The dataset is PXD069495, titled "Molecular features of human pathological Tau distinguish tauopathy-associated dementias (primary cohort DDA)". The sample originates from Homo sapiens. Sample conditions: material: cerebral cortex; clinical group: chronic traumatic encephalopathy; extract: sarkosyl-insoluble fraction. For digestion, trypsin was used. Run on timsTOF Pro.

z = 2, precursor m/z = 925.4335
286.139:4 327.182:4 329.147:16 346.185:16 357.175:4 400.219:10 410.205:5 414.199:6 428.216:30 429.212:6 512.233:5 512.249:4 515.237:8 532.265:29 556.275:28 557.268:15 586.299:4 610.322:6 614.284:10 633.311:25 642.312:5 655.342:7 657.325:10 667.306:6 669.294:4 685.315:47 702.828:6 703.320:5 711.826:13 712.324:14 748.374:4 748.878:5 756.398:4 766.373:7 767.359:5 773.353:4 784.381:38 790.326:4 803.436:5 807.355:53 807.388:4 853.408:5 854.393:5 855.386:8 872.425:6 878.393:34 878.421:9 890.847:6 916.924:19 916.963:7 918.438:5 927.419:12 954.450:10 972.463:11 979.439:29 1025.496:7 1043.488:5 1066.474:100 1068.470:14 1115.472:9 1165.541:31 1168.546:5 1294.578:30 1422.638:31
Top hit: AAEGVQEVSTAC(+71.04)TWNGR (firm)
Mods: propionamide on C12
Cleavages seen: 12 of 16
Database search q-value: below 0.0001
Source protein: Alpha-1-syntrophin (SNTA1, Q13424)
Protein positions: 403-419
Organism: Homo sapiens
Observed mass: 1848.852 Da
Stretches of unproven order: E3-G4, N15-R17
Fragment matches:
1066.474 y9
807.355 y6
685.315 b7
784.381 b8
878.393 y7
1422.638 y12
1165.541 y10
1294.578 y11
428.216 b5
979.439 y8
532.265 y4
556.275 b6
633.311 y5
916.924 precursor-NH3²⁺
346.185 y3
329.147 b4
712.324 y12²⁺ M+1
711.826 y12²⁺
972.463 b10
400.219 a5
657.325 a7
954.450 b10-H2O
515.237 y4-NH3
1025.496 b11-H2O
766.373 b8-H2O
414.199 internal EGVQ
667.306 b7-H2O
702.828 y12-H2O²⁺
853.408 b9-H2O
703.320 y12-NH3²⁺
1043.488 b11
767.359 b8-NH3
410.205 b5-H2O
854.393 y15²⁺
286.139 internal EGV
357.175 internal VQE
790.326 y6-NH3